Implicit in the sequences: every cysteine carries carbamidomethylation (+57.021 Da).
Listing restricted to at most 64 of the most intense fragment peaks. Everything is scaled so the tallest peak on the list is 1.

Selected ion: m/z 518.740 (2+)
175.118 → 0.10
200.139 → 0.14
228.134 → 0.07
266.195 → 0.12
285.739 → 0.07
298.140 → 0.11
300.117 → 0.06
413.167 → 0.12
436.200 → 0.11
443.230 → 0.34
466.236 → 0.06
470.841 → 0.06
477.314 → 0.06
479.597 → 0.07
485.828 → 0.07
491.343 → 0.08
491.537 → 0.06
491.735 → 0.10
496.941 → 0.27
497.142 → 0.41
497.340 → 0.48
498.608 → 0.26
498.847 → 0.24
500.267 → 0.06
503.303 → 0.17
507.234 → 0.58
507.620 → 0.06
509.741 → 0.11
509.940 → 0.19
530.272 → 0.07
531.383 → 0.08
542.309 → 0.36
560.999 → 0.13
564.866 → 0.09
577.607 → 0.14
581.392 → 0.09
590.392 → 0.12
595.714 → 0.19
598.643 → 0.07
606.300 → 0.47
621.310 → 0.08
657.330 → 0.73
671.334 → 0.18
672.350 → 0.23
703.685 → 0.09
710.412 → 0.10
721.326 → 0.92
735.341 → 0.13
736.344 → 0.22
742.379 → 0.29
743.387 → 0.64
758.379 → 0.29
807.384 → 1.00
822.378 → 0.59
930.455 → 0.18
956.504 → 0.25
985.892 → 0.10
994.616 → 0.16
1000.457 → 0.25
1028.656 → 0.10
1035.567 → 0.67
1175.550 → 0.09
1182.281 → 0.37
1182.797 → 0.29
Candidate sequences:
  (ac)-ATTDVAM(ox)NR: 99%
Formula: C40H69N13O17S; Monoisotopic mass: 1035.4655 Da; Protein: glycine--tRNA ligase (LOC112283856, A0A2K1KE97); Residues: 2-10; Species: Physcomitrium patens; Observed mass: 1035.465 Da
Fragment annotation:
721.326,y_6
657.330,y_6-CH4SO
822.378,y_7
507.234,y_4
606.300,y_5
758.379,y_7-CH4SO
413.167,b_4-H2O
436.200,y_3
298.140,b_3-H2O
509.741,precursor-H2O^2
175.118,y_1

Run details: Organism(s): Physcomitrium patens. The peptides come from proteins digested with trypsin. The instrument used was LTQ Orbitrap Velos.